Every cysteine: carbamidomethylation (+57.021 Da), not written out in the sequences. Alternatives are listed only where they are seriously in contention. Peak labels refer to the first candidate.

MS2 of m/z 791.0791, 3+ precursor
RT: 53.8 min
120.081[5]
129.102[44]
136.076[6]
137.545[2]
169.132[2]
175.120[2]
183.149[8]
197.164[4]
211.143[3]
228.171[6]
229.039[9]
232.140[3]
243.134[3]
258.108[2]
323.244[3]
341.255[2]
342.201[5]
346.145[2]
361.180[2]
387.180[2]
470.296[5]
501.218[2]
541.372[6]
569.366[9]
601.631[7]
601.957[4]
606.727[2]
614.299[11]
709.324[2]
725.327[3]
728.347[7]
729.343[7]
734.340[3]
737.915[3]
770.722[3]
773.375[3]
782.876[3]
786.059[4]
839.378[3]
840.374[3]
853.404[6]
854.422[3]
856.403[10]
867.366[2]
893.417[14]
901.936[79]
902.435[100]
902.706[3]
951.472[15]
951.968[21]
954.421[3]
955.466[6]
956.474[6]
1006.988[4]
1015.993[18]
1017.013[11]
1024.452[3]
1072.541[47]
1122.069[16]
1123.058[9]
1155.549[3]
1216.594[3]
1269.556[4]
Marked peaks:
- 136.076: immonium Y
- 175.120: y(1)+
- 211.143: b(2)-NH3+
- 228.171: b(2)+
- 232.140: y(2)+
- 243.134: int(LE)
- 258.108: int(QE)
- 323.244: b(3)-H2O+
- 341.255: b(3)+
- 342.201: int(VLE)
- 361.180: y(3)+
- 470.296: b(4)+
- 541.372: a(5)+
- 569.366: b(5)+
- 853.404: y(14)++
- 893.417: y(15)-NH3++
- 901.936: y(15)++
- 902.435: y(15)++ isotope
- 951.472: y(16)++
- 951.968: y(16)++ isotope
- 1006.988: y(17)-H2O++
- 1015.993: y(17)++
- 1072.541: y(18)++
- 1122.069: y(19)++
Best hit: KVLEVPPVVYSRQEQEEEGR - 0.90
Mods: none
Elemental formula: C103H167N29O35
Neutral mass: 2370.215 Da
Order taken from the database: P7-E17
Looks chimeric with: KQDSSTGSYSINFVQNPNNNR (3+), giving y(5)+ 614.299, y(6)+ 728.347, y(7)+ 856.403, b(9)+ 954.421, y(8)+ 955.466

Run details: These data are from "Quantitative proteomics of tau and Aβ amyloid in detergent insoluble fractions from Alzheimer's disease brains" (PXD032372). Species of origin: Homo sapiens. Sample details: material: frontal cortex; clinical group: Alzheimer's disease. The peptides result from digestion with Lys-N. MS instrument: Orbitrap Eclipse | fragmentation: HCD.